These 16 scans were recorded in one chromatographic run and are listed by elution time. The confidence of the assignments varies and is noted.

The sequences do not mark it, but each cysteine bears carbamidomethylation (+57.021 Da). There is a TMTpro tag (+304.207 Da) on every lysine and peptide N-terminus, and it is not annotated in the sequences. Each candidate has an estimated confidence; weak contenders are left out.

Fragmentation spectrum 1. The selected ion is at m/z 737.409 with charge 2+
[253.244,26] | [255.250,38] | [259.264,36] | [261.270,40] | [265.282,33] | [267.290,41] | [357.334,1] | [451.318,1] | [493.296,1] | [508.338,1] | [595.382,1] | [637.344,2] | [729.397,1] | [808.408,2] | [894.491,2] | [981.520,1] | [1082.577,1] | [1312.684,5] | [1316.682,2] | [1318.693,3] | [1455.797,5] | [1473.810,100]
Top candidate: TSSGGGGGTGK [90%]
Formula: C48[13C]14H106N14[15N]4O22 | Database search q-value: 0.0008 | From protein: ELKS/RAB6-interacting/CAST family member 2 (Erc2, A0A8C2N5B9) | Location: 32-42 | Order not shown by the fragments: T1-S2, G8-T9
Peaks accounted for: 451.318 y1, 508.338 y2, 894.491 y8, 981.520 y9, 493.296 b2, 637.344 b4, 808.408 b7, 1473.810 precursor

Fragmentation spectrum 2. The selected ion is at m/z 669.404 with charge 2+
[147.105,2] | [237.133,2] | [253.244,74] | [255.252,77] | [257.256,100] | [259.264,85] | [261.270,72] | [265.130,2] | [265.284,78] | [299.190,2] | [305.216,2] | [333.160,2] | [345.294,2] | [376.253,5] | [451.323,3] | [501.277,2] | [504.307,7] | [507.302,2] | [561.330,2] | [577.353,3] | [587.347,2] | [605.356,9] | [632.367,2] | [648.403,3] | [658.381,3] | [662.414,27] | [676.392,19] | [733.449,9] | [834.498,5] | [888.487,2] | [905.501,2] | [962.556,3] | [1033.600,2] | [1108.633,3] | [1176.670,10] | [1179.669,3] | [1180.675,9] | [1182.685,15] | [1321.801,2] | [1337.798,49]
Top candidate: AQTAPNK [90%]
Formula: C46[13C]14H102N12[15N]4O17 | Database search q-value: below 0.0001 | From protein: Alanine--tRNA ligase (Aars1, G3IG23) | Location: 783-789 | Order not shown by the fragments: P5-N6
Peaks accounted for: 451.323 y1, 662.414 y3, 733.449 y4, 834.498 y5, 962.556 y6, 376.253 b1, 504.307 b2, 605.356 b3, 676.392 b4, 587.347 b3-H2O, 658.381 b4-H2O, 1337.798 precursor, 305.216 tag ion

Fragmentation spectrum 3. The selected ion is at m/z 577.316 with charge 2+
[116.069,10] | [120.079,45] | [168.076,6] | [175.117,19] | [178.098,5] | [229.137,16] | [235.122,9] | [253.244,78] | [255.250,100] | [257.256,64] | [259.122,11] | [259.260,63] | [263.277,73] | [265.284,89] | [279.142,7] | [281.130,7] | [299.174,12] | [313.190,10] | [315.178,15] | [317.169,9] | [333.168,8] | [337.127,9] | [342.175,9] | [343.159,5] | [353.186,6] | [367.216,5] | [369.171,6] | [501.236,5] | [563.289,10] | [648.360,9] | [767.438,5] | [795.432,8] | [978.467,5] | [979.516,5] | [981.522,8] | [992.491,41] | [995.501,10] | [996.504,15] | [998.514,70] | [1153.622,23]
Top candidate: GQTGFPSR [90%]
Formula: C44[13C]7H81N13[15N]2O15 | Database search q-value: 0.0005 | From protein: Eukaryotic translation initiation factor 4B (Eif4b, G3IH96) | Location: 543-550 | Order not shown by the fragments: G1-T3, P6-S7
Peaks accounted for: 175.117 y1, 563.289 y5, 648.360 b4, 795.432 b5, 979.516 b7, 342.175 y3-NH3, 767.438 a5, 1153.622 precursor, 120.079 imm(F)

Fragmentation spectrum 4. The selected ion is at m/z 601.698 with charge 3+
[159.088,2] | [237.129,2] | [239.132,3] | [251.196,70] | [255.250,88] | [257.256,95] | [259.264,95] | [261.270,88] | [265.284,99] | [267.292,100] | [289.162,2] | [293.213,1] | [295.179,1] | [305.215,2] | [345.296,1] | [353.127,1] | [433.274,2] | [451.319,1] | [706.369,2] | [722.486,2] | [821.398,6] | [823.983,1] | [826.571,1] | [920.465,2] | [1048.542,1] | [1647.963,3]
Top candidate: QSADDVKK [90%]
Formula: C60[13C]21H138N14[15N]6O24 | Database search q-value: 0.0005 | Order not shown by the fragments: S2-D4
Peaks accounted for: 451.319 y1, 433.274 b1, 706.369 b4, 821.398 b5, 920.465 b6, 305.215 tag ion

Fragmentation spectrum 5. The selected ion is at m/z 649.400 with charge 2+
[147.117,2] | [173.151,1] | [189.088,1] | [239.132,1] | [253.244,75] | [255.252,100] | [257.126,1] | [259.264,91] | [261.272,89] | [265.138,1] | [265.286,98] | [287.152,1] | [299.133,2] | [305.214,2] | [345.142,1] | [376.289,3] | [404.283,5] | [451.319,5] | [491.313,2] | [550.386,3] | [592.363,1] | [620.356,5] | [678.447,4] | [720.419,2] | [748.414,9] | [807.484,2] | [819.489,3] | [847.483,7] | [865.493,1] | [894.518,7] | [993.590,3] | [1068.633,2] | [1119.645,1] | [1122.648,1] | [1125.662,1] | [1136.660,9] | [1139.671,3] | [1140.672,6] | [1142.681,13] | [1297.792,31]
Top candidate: VSEAGVK [90%]
Formula: C45[13C]14H102N10[15N]4O17 | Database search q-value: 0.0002 | Order not shown by the fragments: A4-G5
Peaks accounted for: 451.319 y1, 550.386 y2, 678.447 y4, 807.484 y5, 894.518 y6, 404.283 b1, 491.313 b2, 620.356 b3, 748.414 b5, 847.483 b6, 376.289 a1, 592.363 a3, 720.419 a5, 819.489 a6, 1297.792 precursor, 305.214 tag ion

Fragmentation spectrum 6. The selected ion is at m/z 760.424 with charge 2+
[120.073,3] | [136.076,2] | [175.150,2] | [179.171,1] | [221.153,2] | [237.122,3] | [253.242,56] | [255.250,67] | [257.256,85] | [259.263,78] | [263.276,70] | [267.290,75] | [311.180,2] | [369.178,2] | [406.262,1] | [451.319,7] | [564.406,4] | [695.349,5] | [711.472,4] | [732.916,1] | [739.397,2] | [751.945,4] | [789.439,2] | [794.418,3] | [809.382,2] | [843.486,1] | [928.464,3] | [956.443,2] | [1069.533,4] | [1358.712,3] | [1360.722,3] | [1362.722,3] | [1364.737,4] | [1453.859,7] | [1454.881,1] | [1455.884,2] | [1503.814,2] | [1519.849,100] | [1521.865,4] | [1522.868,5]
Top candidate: TCENFIK [90%]
Formula: C55[13C]14H112N12[15N]4O19S | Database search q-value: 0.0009 | Order not shown by the fragments: C2-E3
Peaks accounted for: 451.319 y1, 564.406 y2, 711.472 y3, 406.262 b1, 695.349 b3, 809.382 b4, 956.443 b5, 1069.533 b6, 1519.849 precursor

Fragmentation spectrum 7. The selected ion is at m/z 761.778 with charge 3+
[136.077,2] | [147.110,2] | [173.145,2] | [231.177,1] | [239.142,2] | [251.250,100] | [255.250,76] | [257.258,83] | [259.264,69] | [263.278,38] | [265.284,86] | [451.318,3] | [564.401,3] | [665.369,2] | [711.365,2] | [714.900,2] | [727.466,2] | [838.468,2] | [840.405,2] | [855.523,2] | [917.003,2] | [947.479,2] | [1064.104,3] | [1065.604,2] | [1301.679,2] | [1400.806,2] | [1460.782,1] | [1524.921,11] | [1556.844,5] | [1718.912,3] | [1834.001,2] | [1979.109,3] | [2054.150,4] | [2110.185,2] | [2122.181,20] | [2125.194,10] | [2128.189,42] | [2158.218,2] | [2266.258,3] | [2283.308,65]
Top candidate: NYEEGKVQYLK [90%]
Formula: C86[13C]21H170N18[15N]6O29 | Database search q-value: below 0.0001 | Order not shown by the fragments: N1-E3, G5-K6
Peaks accounted for: 451.318 y1, 564.401 y2, 727.466 y3, 855.523 y4, 711.365 b3, 840.405 b4, 665.369 b6++, 714.900 b7++, 1556.844 b8, 917.003 b10++, 2283.308 precursor, 136.077 imm(Y)

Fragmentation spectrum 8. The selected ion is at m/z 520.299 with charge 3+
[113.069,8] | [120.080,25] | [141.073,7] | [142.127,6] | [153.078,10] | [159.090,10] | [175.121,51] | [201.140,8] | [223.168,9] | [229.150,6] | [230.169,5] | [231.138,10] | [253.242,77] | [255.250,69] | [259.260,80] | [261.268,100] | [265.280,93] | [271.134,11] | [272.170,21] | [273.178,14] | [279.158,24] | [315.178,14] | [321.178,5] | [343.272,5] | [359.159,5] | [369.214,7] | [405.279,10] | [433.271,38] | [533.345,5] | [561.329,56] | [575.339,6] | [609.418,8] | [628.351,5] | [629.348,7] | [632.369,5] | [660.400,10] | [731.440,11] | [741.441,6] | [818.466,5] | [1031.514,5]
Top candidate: QQVASLIGADPR [99%]
Formula: C61[13C]7H116N18[15N]2O21 | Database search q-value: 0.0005 | Order not shown by the fragments: I7-D10
Peaks accounted for: 175.121 y1, 272.170 y2, 628.351 y6, 433.271 b1, 561.329 b2, 660.400 b3, 731.440 b4, 818.466 b5, 405.279 a1, 533.345 a2

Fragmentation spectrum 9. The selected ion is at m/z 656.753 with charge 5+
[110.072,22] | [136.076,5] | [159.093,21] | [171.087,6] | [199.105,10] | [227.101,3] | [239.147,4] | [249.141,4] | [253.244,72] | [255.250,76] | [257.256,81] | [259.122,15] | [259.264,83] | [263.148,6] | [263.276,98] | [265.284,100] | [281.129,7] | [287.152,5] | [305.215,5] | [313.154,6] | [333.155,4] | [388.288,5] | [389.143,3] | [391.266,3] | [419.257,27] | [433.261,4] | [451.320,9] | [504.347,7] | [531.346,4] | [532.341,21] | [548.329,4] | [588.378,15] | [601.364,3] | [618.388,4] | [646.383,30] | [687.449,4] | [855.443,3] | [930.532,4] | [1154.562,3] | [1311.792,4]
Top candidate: NLNPELGTDTDKEQWNEVHK [90%]
Formula: C125[13C]21H230N32[15N]6O46 | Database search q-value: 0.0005 | Order not shown by the fragments: P4-W15, N16-E17
Peaks accounted for: 451.320 y1, 588.378 y2, 687.449 y3, 930.532 y5, 419.257 b1, 532.341 b2, 646.383 b3, 391.266 a1, 504.347 a2, 618.388 a3, 110.072 imm(H), 159.093 imm(W), 305.215 tag ion

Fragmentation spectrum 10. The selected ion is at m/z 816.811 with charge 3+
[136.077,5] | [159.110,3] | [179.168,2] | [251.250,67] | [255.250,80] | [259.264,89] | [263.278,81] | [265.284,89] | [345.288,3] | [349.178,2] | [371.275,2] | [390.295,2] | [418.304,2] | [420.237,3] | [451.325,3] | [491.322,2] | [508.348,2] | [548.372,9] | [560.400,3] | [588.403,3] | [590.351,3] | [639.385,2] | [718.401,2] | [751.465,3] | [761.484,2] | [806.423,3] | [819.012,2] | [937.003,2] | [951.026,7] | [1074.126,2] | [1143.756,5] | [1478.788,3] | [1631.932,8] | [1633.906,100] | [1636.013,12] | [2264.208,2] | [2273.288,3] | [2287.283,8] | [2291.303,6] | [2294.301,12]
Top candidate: DVASEVDLTAYKPK [90%]
Formula: C92[13C]21H185N19[15N]6O33 | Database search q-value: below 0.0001 | Order not shown by the fragments: V2-A3, S4-E5, V6-A10, Y11-K12
Peaks accounted for: 451.325 y1, 548.372 y2, 1143.756 y4, 420.237 b1, 590.351 b3, 806.423 b5, 951.026 b12++, 491.322 a2, 136.077 imm(Y)

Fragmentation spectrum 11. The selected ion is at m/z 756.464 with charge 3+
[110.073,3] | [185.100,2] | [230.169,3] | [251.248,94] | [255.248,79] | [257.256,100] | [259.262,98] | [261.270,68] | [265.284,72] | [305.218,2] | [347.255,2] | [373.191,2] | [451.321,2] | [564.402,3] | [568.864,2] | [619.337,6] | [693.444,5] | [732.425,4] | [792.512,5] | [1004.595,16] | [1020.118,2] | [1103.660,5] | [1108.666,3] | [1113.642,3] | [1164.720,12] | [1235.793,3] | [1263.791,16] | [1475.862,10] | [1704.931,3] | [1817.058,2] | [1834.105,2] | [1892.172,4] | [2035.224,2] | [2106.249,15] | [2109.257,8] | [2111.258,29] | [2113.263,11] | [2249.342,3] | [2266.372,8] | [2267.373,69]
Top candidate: AGGEIKVPDVELK [90%]
Formula: C84[13C]21H178N18[15N]6O29 | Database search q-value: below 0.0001 | Order not shown by the fragments: A1-E4, P8-D9
Peaks accounted for: 451.321 y1, 564.402 y2, 693.444 y3, 792.512 y4, 1004.595 y6, 1103.660 y7, 619.337 b4, 732.425 b5, 1164.720 b6, 1263.791 b7, 1475.862 b9, 1817.058 b12, 1235.793 a7, 2267.373 precursor

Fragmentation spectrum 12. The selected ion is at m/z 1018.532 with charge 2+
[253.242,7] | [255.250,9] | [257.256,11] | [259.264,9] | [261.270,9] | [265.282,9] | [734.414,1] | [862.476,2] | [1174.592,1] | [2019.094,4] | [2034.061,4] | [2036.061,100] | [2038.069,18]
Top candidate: QMGLQPYPEMPVVSR [60%]; or something else [40%]
Peaks accounted for: 1174.592 y10, 734.414 b4, 862.476 b5, 2036.061 precursor

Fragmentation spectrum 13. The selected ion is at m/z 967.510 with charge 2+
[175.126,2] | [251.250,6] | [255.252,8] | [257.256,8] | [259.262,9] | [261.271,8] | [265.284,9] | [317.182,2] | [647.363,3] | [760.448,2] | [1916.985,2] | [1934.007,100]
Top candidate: QVDIPLSGWAVECR [60%]; or something else [40%]
Peaks accounted for: 647.363 b3, 760.448 b4, 1934.007 precursor

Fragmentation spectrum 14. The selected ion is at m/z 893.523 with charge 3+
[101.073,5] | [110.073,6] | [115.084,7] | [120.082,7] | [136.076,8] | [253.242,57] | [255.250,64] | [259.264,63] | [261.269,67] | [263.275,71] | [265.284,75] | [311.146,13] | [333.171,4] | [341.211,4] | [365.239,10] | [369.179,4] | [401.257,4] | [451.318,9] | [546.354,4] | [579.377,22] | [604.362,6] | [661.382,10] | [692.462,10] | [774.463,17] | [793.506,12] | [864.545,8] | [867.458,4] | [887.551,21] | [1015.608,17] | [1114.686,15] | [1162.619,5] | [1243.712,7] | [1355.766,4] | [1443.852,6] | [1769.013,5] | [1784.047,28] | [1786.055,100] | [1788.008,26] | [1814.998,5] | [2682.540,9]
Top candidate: QIDLLQVEISENQATIQK [90%]
Formula: C105[13C]14H202N26[15N]4O38 | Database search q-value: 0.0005 | Order not shown by the fragments: Q1-I2, I9-S10, E11-Q13
Peaks accounted for: 451.318 y1, 579.377 y2, 692.462 y3, 793.506 y4, 864.545 y5, 546.354 b2, 661.382 b3, 774.463 b4, 887.551 b5, 1015.608 b6, 1114.686 b7, 1243.712 b8, 1443.852 b10, 1814.998 b13

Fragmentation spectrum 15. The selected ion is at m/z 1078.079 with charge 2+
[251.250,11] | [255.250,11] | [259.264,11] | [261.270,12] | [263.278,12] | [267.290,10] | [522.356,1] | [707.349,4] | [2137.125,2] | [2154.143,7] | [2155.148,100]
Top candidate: ESADPLSSWLQDAK [60%]; or something else [40%]
Peaks accounted for: 522.356 y2, 707.349 b4, 2155.148 precursor

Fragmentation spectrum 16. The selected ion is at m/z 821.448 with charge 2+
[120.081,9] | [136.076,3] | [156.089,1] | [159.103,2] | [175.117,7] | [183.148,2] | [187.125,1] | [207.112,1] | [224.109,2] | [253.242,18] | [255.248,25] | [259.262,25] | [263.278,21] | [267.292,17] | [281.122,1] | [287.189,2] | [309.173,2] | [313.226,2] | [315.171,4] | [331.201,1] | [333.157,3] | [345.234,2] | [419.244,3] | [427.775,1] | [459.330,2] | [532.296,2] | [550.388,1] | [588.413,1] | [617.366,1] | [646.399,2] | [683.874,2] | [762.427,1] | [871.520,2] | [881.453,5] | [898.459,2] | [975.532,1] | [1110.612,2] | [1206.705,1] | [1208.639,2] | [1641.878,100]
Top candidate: EVLDSFLDLMR [90%]
Formula: C67[13C]7H121N15[15N]2O22S | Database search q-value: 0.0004 | From protein: Amino acid transporter (Slc1a5, A0A3L7H4J3) | Location: 180-190 | Order not shown by the fragments: V2-L3, S5-D8, L9-M10
Peaks accounted for: 175.117 y1, 419.244 y3, 881.453 y7, 1208.639 y10, 646.399 b3, 315.171 y5-H2O++, 1641.878 precursor, 120.081 imm(F)

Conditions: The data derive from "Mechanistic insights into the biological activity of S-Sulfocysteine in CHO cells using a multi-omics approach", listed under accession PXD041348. Taxon: Cricetulus griseus. Recorded for this sample: run type: fraction series; strain: CHO-K1 GS; material: cells; extract: tryptic peptides, high pH reversed-phase fraction; fraction: fraction 3. Enzymatic digestion was performed using trypsin. The experiment used timsTOF Pro as its mass spectrometer.